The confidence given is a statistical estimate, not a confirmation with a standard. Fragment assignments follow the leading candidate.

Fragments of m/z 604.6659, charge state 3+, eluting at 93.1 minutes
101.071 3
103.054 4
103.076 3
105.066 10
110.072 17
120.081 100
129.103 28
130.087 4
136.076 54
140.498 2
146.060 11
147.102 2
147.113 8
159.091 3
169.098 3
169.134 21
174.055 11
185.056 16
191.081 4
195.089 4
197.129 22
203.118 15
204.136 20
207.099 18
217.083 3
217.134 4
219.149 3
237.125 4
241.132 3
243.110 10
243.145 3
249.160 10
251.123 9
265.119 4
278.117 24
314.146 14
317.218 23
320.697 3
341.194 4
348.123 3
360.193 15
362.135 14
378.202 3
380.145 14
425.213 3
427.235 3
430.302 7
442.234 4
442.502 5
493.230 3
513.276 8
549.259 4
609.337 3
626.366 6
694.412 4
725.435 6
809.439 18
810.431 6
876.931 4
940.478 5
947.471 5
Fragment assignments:
  147.11 y_1
  204.14 y_2
  317.22 y_3
  430.30 y_4
  694.41 y_6
  809.44 y_7
  940.48 y_8
  442.23 b_4
  513.28 b_5
  626.37 b_6
  725.44 b_7
  129.10 y_1-18
  130.09 y_1-17
  425.21 b_4-17
  609.34 b_6-17
  217.08 internal DT
  237.13 internal TY-28
  243.11 internal NQ
  243.15 internal KN
  265.12 internal TY
  314.15 internal NQA
  348.12 internal MDT
  360.19 internal TYI-18
  362.14 internal DTY-18
  378.20 internal TYI
  380.15 internal DTY
  493.23 internal DTYI
  101.07 Imm-Q
  120.08 Imm-F
  136.08 Imm-Y
Sequence: AKNQALVFMDTYILGK
Assignment confidence: secure, 99%
Mods: none; Theoretical neutral mass: 1810.9651 Da; Intensity explained: 61%; Cleavages seen: 11 of 15; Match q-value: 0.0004; Precursor neutral mass: 1810.976 Da; Residues whose order the peaks leave open: A1-Q4, T11-Y12

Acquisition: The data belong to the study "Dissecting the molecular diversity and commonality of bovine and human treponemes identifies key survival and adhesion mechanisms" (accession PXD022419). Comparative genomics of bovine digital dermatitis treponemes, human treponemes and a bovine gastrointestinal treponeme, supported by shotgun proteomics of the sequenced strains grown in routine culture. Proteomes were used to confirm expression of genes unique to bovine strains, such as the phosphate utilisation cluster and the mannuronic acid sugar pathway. Sample conditions: organism: Treponema sp. T19; material: cell pellet. Proteolysis: trypsin. Measurements were performed with Q Exactive as the instrument.